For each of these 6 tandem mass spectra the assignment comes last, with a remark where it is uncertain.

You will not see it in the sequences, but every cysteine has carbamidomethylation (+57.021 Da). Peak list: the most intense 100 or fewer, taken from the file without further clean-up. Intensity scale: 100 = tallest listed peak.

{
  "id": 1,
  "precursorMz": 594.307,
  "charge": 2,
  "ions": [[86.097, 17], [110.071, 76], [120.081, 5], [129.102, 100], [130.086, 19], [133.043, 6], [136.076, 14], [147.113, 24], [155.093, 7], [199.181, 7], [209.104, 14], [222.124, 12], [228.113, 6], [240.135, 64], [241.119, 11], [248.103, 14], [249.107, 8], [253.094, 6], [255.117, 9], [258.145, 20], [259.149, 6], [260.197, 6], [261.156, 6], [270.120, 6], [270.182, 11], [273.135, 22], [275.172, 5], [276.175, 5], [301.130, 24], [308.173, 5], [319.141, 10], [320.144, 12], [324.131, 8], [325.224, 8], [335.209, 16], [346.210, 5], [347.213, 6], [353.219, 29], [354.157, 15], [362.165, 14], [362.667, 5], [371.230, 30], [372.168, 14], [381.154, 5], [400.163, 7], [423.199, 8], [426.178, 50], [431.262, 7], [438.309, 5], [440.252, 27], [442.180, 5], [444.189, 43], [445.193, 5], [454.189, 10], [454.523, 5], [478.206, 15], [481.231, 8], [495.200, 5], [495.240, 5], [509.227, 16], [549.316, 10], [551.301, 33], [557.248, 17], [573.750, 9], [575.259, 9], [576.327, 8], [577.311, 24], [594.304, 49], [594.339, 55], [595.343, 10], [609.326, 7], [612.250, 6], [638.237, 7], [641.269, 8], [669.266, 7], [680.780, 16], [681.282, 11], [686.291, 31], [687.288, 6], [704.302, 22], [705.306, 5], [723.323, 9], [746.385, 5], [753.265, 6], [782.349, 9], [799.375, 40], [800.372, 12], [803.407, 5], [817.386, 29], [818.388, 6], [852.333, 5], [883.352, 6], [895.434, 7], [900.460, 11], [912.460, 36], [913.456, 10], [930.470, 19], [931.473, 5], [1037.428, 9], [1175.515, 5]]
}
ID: KEIKN(deam)FS(ph)IK (prob. 95%)
Precursor neutral mass: 1186.599 Da
Residues whose order the peaks leave open: K1-E2, K4-S7
Explained peaks: 147.113 is y1+, 260.197 is y2+, 817.386 is y6+, 930.470 is y7+, 258.145 is b2+, 371.230 is b3+, 129.102 is y1-H2O+, 130.086 is y1-NH3+, 799.375 is y6-H2O+, 912.460 is y7-H2O+, 240.135 is b2-H2O+, 241.119 is b2-NH3+, 353.219 is b3-H2O+, 594.304 is prec++, 86.097 is imm(L/I), 120.081 is imm(F), 259.149 is b2+ 13C, 800.372 is y6-H2O+ 13C, 818.388 is y6+ 13C, 913.456 is y7-H2O+ 13C, 931.473 is y7+ 13C

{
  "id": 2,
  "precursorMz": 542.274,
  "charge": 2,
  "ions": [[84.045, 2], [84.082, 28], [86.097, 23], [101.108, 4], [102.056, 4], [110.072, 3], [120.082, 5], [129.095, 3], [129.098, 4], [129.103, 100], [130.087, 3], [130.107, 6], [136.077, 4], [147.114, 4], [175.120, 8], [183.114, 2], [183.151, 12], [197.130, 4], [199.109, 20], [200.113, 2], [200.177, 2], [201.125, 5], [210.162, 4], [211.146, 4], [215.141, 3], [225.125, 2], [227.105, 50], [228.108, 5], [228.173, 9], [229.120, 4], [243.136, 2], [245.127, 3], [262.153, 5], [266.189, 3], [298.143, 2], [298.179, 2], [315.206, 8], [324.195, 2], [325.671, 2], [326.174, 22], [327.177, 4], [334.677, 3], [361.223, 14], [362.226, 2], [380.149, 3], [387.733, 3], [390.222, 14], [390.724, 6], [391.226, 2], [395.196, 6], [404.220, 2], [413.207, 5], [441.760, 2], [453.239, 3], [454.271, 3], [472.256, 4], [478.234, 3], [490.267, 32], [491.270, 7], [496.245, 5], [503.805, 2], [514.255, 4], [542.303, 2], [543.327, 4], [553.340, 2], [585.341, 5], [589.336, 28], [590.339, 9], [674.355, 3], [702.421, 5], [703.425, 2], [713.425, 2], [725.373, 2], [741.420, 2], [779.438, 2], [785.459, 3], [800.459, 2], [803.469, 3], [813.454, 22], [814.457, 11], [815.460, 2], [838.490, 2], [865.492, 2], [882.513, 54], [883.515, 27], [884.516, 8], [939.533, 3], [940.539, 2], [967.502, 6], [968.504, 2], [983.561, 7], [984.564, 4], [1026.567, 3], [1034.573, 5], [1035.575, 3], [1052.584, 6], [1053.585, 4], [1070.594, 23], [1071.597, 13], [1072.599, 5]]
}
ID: not identified
Precursor neutral mass: 1082.533 Da

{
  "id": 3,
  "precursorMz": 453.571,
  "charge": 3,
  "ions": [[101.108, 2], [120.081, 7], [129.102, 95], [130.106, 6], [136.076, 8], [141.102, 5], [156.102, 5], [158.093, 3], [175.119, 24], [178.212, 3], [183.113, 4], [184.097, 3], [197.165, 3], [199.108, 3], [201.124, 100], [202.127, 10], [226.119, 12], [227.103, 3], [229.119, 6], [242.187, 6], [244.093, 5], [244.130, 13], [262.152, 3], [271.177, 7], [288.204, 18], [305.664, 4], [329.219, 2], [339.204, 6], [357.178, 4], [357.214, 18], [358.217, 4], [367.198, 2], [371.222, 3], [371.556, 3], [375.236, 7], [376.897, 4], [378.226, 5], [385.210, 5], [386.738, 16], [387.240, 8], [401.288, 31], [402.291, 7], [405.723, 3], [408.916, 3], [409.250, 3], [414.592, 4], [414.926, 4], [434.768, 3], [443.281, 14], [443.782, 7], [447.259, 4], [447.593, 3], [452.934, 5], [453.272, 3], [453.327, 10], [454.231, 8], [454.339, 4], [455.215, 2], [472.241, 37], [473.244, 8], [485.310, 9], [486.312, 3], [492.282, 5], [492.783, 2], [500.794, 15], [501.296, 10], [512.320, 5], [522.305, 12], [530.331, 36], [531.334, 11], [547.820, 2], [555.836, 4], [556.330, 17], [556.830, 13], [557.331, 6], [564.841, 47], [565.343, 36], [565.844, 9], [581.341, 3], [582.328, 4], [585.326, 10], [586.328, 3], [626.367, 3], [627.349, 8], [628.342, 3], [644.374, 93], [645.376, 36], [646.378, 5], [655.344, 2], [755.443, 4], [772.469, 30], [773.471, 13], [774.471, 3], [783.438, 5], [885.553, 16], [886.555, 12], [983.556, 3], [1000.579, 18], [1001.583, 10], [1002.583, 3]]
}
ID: Y(ph)LLN(deam)KNEIIR as its M+2 isotope (prob. 90%) / Y(ph)LN(deam)LKNEIIR as its M+2 isotope (prob. 5%)
The peaks leave doubt about the order of one residue pair.
Precursor neutral mass: 1357.691 Da (M+2 peak)
Residues whose order the peaks leave open: Y1-L2, L3-N4
Explained peaks, taking the likeliest candidate: 175.119 is y1+, 288.204 is y2+, 401.288 is y3+, 530.331 is y4+, 644.374 is y5+, 772.469 is y6+, 386.738 is y6++, 1000.579 is y8+, 500.794 is y8++, 158.093 is y1-NH3+, 271.177 is y2-NH3+, 512.320 is y4-H2O+, 626.367 is y5-H2O+, 627.349 is y5-NH3+, 755.443 is y6-NH3+, 378.226 is y6-NH3++, 983.556 is y8-NH3+, 492.282 is y8-NH3++, 357.178 is internal NEI, 357.214 is internal LN(deam)K, 101.108 is imm(K), 136.076 is imm(Y), 358.217 is internal LN(deam)K 13C, 387.240 is y6++ 13C, 402.291 is y3+ 13C, 492.783 is y8-NH3++ 13C, 501.296 is y8++ 13C, 531.334 is y4+ 13C, 628.342 is y5-NH3+ 13C, 645.376 is y5+ 13C, 646.378 is y5+ 13C2, 773.471 is y6+ 13C, 774.471 is y6+ 13C2, 1001.583 is y8+ 13C, 1002.583 is y8+ 13C2

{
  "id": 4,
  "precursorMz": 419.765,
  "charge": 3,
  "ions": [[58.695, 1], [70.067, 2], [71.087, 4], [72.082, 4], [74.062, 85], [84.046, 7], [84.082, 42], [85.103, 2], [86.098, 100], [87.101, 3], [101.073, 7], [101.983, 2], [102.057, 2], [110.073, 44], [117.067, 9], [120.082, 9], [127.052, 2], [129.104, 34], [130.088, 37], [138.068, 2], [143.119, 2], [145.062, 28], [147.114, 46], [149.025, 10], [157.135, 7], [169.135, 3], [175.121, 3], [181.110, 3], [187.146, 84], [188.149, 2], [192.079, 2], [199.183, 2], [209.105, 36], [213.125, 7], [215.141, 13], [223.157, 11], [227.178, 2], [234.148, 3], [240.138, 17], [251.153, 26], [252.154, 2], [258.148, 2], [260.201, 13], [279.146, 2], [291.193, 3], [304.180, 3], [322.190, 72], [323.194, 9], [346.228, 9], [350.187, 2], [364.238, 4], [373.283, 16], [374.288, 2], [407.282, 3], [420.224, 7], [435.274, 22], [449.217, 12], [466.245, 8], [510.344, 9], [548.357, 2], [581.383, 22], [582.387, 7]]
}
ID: unknown
Precursor neutral mass: 1256.273 Da

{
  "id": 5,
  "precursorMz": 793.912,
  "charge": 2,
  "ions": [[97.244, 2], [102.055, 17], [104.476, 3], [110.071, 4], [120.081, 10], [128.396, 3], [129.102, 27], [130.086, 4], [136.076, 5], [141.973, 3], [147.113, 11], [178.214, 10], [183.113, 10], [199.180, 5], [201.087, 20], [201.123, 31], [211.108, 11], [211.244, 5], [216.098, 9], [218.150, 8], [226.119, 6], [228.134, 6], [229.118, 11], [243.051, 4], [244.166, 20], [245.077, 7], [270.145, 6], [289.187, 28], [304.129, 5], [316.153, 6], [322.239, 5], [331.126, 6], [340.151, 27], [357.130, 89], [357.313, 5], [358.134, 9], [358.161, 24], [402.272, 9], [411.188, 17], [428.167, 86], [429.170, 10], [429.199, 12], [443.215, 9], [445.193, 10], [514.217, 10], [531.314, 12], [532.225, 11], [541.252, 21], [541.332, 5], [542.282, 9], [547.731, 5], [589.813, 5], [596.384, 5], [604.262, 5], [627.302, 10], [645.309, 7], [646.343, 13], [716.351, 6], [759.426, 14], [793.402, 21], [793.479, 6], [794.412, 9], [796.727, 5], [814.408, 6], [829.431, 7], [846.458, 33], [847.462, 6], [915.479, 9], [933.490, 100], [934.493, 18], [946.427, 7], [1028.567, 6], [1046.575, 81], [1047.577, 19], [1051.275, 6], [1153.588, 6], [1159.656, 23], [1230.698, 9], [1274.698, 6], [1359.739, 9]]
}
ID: no confident match
Precursor neutral mass: 1585.809 Da

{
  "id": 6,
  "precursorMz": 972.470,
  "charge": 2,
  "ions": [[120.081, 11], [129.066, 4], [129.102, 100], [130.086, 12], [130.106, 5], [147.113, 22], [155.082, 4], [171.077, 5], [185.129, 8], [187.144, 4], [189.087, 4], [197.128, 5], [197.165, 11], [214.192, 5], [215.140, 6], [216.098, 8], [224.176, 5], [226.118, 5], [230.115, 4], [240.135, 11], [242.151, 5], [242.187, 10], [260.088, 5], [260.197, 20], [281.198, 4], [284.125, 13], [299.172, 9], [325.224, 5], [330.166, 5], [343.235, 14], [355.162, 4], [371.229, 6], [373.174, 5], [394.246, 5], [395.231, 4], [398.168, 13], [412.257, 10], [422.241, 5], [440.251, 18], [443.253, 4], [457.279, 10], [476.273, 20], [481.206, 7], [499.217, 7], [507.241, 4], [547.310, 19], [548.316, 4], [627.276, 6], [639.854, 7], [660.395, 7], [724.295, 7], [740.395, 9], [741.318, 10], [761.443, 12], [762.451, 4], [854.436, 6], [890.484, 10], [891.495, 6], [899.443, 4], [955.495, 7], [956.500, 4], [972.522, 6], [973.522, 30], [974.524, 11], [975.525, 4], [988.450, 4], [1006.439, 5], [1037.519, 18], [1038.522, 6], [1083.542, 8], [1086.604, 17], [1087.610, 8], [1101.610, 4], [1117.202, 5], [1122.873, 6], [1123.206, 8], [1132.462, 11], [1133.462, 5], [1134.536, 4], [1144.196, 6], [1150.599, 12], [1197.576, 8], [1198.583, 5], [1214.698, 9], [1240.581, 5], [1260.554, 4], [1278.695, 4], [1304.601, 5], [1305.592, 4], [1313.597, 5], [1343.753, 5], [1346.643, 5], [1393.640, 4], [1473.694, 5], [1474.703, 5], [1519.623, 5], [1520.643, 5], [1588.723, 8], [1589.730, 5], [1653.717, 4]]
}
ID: no reliable match
Precursor neutral mass: 1942.925 Da

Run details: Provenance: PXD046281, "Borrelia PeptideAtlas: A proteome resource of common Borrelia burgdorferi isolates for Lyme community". Taxon: Borreliella burgdorferi. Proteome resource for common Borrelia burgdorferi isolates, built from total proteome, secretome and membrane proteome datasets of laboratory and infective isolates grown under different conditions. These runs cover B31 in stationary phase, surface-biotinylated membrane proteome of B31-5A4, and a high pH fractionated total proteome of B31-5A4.